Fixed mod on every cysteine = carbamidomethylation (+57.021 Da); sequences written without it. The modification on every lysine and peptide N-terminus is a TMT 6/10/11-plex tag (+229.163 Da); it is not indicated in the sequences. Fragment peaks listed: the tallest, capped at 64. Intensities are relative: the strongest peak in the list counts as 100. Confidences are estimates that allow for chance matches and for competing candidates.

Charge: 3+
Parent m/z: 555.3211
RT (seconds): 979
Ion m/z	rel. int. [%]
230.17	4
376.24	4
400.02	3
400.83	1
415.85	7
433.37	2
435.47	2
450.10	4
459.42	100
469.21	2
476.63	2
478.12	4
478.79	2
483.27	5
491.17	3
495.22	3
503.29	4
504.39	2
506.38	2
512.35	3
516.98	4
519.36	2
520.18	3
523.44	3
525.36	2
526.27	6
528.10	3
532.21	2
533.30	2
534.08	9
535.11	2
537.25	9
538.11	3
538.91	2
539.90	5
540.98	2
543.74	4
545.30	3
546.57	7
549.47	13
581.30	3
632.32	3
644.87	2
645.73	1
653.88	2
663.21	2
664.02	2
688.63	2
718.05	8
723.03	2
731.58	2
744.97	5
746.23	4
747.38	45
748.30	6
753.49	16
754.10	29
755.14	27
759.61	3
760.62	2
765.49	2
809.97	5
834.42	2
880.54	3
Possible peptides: {"GSEEDSPKK": "99%"}
Modifications: only the fixed ones; Monoisotopic mass: 1662.9397 Da; Precursor mass error: +1.1 ppm; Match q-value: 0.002; Protein's organism: Homo sapiens
What each peak is:
376.24 → y1
459.42 → y4++
503.29 → b3
516.98 → y5++
549.47 → precursor-H2O+++
632.32 → b4
644.87 → b8++
747.38 → b5
748.30 → b5 13C
834.42 → b6

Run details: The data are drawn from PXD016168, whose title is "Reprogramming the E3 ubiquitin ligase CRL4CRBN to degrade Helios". Sample species: Homo sapiens. The sample: run type: fraction series; strain: Jurkat; material: cells; health: T-cell acute lymphoblastic leukemia cell line; time: 4 hours; tmt channels: vehicle (DMSO) x3, ALV1 1 µM, ALV2 1 µM; fraction: 12. The protease used was trypsin. Peptides were fragmented with CID and the spectra were recorded on Orbitrap Fusion Lumos. Fragments were measured at unit resolution, so match them within 0.5 m/z.